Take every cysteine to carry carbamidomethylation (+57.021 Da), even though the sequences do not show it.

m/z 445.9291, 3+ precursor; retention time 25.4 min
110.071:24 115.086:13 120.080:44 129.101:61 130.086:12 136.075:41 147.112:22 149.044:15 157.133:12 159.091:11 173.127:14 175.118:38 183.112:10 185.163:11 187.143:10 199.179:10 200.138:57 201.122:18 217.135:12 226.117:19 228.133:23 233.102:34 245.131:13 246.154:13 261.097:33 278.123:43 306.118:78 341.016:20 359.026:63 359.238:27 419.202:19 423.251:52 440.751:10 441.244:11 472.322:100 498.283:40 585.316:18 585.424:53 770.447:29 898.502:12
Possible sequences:
1. NLLPQGKPEALR (prob. 99%)
PTMs: none; Formula: C59H102N18O17; Precursor mass error: -1.2 ppm; Bonds covered: 6 of 11; Peptide ends: one end was not made by the enzyme
Peak identities:
- 200.138: a2
- 498.283: y9++
- 175.118: y1
- 770.447: y7
- 359.238: y3
- 228.133: b2
- 898.502: y8
- 441.244: y8-NH3++
- 440.751: y8-H2O++

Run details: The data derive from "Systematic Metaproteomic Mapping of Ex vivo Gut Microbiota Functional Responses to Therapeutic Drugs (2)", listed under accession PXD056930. Peptides were generated by digestion with trypsin. Acquired on Orbitrap Exploris 480 with HCD.